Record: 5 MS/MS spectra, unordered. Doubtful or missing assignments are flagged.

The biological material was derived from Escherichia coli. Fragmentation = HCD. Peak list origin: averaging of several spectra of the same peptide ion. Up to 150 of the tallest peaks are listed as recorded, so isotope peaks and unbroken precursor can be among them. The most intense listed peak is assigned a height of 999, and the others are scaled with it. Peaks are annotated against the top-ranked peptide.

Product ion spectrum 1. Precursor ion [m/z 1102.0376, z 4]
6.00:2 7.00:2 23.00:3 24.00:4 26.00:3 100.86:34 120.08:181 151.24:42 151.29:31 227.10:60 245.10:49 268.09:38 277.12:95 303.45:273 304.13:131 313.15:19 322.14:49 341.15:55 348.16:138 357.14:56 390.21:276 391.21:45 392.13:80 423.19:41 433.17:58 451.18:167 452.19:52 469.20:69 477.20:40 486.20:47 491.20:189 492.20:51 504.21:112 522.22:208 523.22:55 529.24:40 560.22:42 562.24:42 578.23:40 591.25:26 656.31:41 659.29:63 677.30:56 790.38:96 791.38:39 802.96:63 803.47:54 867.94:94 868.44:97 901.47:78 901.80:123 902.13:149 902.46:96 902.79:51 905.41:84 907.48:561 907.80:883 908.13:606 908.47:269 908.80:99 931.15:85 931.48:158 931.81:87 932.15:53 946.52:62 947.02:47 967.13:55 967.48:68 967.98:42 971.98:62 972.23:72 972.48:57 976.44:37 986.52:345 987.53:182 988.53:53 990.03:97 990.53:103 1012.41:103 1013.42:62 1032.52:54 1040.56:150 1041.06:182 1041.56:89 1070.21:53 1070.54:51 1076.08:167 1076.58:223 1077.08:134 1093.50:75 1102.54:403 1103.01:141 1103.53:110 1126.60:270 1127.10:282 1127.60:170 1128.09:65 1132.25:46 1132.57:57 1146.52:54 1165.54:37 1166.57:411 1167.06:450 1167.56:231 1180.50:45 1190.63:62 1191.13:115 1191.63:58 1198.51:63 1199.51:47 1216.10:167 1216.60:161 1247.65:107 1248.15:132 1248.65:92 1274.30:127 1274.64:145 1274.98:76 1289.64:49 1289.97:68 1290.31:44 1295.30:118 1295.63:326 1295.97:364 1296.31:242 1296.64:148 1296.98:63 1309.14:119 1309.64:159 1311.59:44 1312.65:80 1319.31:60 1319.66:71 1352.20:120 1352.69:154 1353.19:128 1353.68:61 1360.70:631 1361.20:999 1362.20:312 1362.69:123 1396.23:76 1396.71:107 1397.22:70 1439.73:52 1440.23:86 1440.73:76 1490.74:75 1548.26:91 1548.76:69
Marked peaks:
* 120.08 = Imm-F
* 227.10 = int PE
* 245.10 = int PM[Oxidation]
* 277.12 = int FE
* 304.13 = b3-H2O+
* 322.14 = b3+
* 341.15 = int PEN
* 348.16 = int FEA
* 390.21 = y4+
* 391.21 = int HVPG
* 392.13 = int PM[Oxidation]M[Oxidation]
* 423.19 = a4+
* 433.17 = b4-H2O+
* 451.18 = b4+
* 452.19 = b4+ isotope
* 469.20 = int PENQ
* 491.20 = int PM[Oxidation]M[Oxidation]V
* 492.20 = int PM[Oxidation]M[Oxidation]V isotope
* 504.21 = b5-H2O+
* 522.22 = b5+
* 523.22 = b5+ isotope
* 578.23 = int PM[Oxidation]M[Oxidation]VS
* 677.30 = int PM[Oxidation]M[Oxidation]VSV
* 802.96 = y15++
* 803.47 = y15++ isotope
* 907.48 = y26+++
* 907.80 = y26+++ isotope
* 908.13 = y26+++ 2nd isotope
* 908.47 = y26+++ 3rd isotope
* 931.15 = y27+++
* 931.48 = y27+++ isotope
* 931.81 = y27+++ 2nd isotope
* 932.15 = y27+++ 3rd isotope
* 946.52 = y18++
* 947.02 = y18++ isotope
* 986.52 = y10+
* 987.53 = y10+ isotope
* 988.53 = y10+ 2nd isotope
* 990.03 = y19++
* 990.53 = y19++ isotope
* 1012.41 = b9+
* 1013.42 = b9+ isotope
* 1040.56 = y20++
* 1041.06 = y20++ isotope
* 1041.56 = y20++ 2nd isotope
* 1076.08 = y21++
* 1076.58 = y21++ isotope
* 1077.08 = y21++ 2nd isotope
* 1126.60 = y22++
* 1127.10 = y22++ isotope
* 1127.60 = y22++ 2nd isotope
* 1128.09 = y22++ 3rd isotope
* 1180.50 = b11-H2O+
* 1190.63 = y23++
* 1191.13 = y23++ isotope
* 1191.63 = y23++ 2nd isotope
* 1198.51 = b11+
* 1199.51 = b11+ isotope
* 1247.65 = y24++
* 1248.15 = y24++ isotope
* 1248.65 = y24++ 2nd isotope
* 1295.30 = y37+++
* 1295.63 = y37+++ isotope
* 1295.97 = y37+++ 2nd isotope
* 1296.31 = y37+++ 3rd isotope
* 1311.59 = b12+
* 1352.20 = y26-NH3++
* 1352.69 = y26-NH3++ isotope
* 1353.19 = y26-NH3++ 2nd isotope
* 1353.68 = y26-NH3++ 3rd isotope
* 1360.70 = y26++
* 1361.20 = y26++ isotope
* 1396.23 = y27++
* 1396.71 = y27++ isotope
* 1397.22 = y27++ 2nd isotope
* 1439.73 = y28++
* 1440.23 = y28++ isotope
* 1440.73 = y28++ 2nd isotope
Peptide call: SSFEAPM[Oxidation]M[Oxidation]VSVIDTSAPENQTATSATDLLRHVPGITLDGTGR
How sure: strong
Competing matches: none
Chemical formula: C185H302N52O68S2
Residues the ladder does not order: S1-F3, P6-V9, S10-V11, D13-T14, P17-E18, A25-D27, L28-V32, P33-D38, G39-R42

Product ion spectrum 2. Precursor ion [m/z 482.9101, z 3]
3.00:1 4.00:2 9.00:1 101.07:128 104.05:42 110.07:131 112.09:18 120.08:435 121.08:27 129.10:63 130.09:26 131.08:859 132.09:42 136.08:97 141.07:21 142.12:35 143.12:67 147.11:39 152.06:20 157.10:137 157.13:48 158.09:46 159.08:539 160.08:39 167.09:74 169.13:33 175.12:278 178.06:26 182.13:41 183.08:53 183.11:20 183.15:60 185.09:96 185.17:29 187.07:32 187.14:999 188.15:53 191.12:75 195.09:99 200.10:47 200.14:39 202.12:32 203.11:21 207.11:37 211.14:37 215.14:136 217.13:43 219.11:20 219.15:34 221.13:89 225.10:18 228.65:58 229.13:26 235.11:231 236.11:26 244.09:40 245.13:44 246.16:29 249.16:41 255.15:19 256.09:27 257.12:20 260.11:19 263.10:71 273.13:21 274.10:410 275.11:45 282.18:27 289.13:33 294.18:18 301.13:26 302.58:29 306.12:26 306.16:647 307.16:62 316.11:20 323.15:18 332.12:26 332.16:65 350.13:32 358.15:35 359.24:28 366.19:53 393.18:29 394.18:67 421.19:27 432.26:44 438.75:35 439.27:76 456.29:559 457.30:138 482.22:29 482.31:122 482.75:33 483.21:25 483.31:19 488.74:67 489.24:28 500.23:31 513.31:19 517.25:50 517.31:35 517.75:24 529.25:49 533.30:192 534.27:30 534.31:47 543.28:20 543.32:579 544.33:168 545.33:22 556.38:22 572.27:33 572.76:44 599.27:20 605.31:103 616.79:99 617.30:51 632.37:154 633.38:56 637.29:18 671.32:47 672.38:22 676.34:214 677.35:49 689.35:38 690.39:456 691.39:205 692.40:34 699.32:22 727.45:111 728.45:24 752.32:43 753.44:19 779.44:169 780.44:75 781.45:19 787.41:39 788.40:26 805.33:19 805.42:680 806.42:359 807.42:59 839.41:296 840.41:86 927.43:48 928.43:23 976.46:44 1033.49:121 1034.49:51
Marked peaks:
* 101.07 = Imm-Q
* 104.05 = Imm-M
* 110.07 = Imm-H
* 112.09 = Imm-R-NH3
* 136.08 = Imm-Y
* 158.09 = y1-NH3+
* 175.12 = y1+
* 187.14 = a2+
* 188.15 = a2+ isotope
* 215.14 = b2+
* 257.12 = int AQG
* 289.13 = y2-NH3+
* 306.16 = y2+
* 307.16 = y2+ isotope
* 323.15 = int QGH
* 358.15 = int GHY
* 394.18 = int AQGH
* 421.19 = y3+
* 488.74 = y8++
* 489.24 = y8++ isotope
* 517.25 = y9++
* 517.75 = y9++ isotope
* 534.27 = y4+
* 572.27 = y10-H2O++
* 572.76 = y10-NH3++
* 605.31 = y5+
* 616.79 = y11++
* 617.30 = y11++ isotope
* 676.34 = y6+
* 677.35 = y6+ isotope
* 839.41 = y7+
* 840.41 = y7+ isotope
* 976.46 = y8+
* 1033.49 = y9+
* 1034.49 = y9+ isotope
Peptide call: TLAQGHYAALDMR
How sure: very strong
Competing matches: none
Chemical formula: C62H99N19O19S
Residues the ladder does not order: T1-L2, A3-Q4

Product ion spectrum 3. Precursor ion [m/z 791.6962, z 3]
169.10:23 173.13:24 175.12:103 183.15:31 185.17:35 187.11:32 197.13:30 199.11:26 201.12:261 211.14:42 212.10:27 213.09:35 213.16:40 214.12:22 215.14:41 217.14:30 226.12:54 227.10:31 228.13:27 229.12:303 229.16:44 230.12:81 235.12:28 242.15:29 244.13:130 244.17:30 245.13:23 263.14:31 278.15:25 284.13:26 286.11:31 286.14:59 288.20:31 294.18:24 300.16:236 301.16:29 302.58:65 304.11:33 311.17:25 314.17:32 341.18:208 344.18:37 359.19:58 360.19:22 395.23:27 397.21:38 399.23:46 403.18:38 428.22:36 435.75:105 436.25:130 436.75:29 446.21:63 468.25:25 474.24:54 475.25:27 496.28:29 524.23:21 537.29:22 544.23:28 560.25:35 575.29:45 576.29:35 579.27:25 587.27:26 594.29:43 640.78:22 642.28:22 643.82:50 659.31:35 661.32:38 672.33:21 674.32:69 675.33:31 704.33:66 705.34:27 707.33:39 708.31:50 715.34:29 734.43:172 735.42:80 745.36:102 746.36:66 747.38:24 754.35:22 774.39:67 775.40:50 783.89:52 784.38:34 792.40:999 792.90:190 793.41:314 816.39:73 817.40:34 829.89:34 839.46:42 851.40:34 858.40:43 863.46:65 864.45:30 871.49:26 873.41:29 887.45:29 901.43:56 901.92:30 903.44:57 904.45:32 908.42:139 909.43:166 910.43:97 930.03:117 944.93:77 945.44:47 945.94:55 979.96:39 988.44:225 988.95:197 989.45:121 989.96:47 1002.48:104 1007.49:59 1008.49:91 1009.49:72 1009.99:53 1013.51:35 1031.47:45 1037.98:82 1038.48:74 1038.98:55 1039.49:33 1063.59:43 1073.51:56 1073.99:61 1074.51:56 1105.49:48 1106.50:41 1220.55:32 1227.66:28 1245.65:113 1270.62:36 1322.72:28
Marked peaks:
* 175.12 = y1+
* 286.11 = b3-H2O+
* 304.11 = b3+
* 403.18 = b4+
* 446.21 = y9-NH3++
* 474.24 = y5+
* 475.25 = y5+ isotope
* 575.29 = y6+
* 576.29 = y6+ isotope
* 642.28 = b7-NH3+
* 659.31 = b7+
* 704.33 = y7+
* 705.34 = y7+ isotope
* 851.40 = y8+
* 908.42 = y9+
* 1007.49 = y10+
Peptide call: TSDVNAAPGYQN[Deamidated]FVGFETGANGR
How sure: moderate
Competing matches: TSDVN[Deamidated]AAPGYQNFVGFETGANGR (very weak)

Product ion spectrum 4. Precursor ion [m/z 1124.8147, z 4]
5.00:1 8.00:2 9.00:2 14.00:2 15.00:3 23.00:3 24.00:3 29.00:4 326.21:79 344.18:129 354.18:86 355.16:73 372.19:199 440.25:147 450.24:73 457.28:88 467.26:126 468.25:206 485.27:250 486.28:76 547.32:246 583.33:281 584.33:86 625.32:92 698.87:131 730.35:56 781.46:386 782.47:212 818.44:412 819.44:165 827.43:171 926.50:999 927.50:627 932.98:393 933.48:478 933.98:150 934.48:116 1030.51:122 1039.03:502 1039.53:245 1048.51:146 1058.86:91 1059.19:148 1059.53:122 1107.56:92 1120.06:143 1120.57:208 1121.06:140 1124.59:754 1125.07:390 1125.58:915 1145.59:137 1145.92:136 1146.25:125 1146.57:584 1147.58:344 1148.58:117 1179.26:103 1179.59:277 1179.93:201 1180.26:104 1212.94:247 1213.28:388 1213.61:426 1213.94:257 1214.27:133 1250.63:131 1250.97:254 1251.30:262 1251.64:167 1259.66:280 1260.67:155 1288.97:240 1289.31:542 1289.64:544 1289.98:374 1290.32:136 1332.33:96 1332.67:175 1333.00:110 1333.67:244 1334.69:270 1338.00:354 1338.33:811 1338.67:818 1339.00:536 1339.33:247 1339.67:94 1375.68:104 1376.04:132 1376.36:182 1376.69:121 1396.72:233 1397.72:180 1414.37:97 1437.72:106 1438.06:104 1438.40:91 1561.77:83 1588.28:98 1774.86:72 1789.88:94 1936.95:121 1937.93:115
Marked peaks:
* 354.18 = b4-H2O+
* 355.16 = b4-NH3+
* 372.19 = b4+
* 457.28 = a5+
* 467.26 = b5-H2O+
* 468.25 = b5-NH3+
* 485.27 = b5+
* 486.28 = b5+ isotope
* 547.32 = y5+
* 698.87 = y13++
* 730.35 = b7-NH3+
* 818.44 = y8+
* 819.44 = y8+ isotope
* 932.98 = y18++
* 933.48 = y18++ isotope
* 933.98 = y18++ 2nd isotope
* 934.48 = y18++ 3rd isotope
* 1058.86 = y29+++
* 1059.19 = y29+++ isotope
* 1059.53 = y29+++ 2nd isotope
* 1120.06 = y21++
* 1120.57 = y21++ isotope
* 1121.06 = y21++ 2nd isotope
* 1146.57 = y11+
* 1147.58 = y11+ isotope
* 1148.58 = y11+ 2nd isotope
* 1179.26 = y32+++
* 1179.59 = y32+++ isotope
* 1179.93 = y32+++ 2nd isotope
* 1180.26 = y32+++ 3rd isotope
* 1212.94 = y33+++
* 1213.28 = y33+++ isotope
* 1213.61 = y33+++ 2nd isotope
* 1213.94 = y33+++ 3rd isotope
* 1250.63 = y34+++
* 1250.97 = y34+++ isotope
* 1251.30 = y34+++ 2nd isotope
* 1251.64 = y34+++ 3rd isotope
* 1259.66 = y12+
* 1260.67 = y12+ isotope
* 1288.97 = y35+++
* 1289.31 = y35+++ isotope
* 1289.64 = y35+++ 2nd isotope
* 1289.98 = y35+++ 3rd isotope
* 1338.00 = y36+++
* 1338.33 = y36+++ isotope
* 1338.67 = y36+++ 2nd isotope
* 1339.00 = y36+++ 3rd isotope
* 1375.68 = y37+++
* 1376.04 = y37+++ isotope
* 1376.36 = y37+++ 2nd isotope
* 1376.69 = y37+++ 3rd isotope
* 1396.72 = y13+
* 1397.72 = y13+ isotope
Peptide call: SVANLFDLTTFISSVDRDYLYPNPGSNIHIVNN[Deamidated]GVDTSALR
How sure: moderate
Competing matches: SVANLFDLTTFISSVDRDYLYPNPGSNIHIVN[Deamidated]NGVDTSALR (very weak)

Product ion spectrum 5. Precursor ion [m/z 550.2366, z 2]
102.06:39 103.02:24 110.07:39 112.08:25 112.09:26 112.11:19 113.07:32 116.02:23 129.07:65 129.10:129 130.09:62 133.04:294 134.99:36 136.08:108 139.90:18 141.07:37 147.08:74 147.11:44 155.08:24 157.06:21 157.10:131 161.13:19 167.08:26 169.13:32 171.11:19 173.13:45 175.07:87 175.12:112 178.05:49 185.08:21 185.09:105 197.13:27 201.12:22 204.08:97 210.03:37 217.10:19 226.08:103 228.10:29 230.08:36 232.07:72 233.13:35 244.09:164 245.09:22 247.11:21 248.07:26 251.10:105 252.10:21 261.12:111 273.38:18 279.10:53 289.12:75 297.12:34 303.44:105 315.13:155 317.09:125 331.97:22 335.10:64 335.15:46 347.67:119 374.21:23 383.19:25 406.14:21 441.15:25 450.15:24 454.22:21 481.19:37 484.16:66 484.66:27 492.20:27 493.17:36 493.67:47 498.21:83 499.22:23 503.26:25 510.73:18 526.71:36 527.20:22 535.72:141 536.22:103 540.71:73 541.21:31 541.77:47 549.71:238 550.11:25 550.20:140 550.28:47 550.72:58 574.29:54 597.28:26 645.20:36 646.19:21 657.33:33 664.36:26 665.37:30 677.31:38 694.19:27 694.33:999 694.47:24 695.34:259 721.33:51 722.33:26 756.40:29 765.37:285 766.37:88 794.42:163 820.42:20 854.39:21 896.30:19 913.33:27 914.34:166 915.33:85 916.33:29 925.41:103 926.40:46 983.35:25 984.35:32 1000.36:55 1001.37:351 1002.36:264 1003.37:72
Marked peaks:
* 112.09 = Imm-R-NH3
* 133.04 = Imm-C(cam)
* 136.08 = Imm-Y
* 147.08 = a2+
* 157.06 = b2-H2O+
* 175.07 = b2+
* 175.12 = y1+
* 317.09 = b3-H2O+
* 335.10 = b3+
* 335.15 = y2+
* 347.67 = y5++
* 383.19 = y6++
* 406.14 = b4+
* 481.19 = y3-NH3+
* 498.21 = y3+
* 499.22 = y3+ isotope
* 597.28 = y4+
* 677.31 = y5-NH3+
* 694.33 = y5+
* 695.34 = y5+ isotope
* 765.37 = y6+
* 766.37 = y6+ isotope
* 925.41 = y7+
* 926.40 = y7+ isotope
Peptide call: SSC[Carbamidomethyl]APVYC[Carbamidomethyl]R
How sure: very strong
Competing matches: none
Chemical formula: C44H70N14O15S2
Residues the ladder does not order: none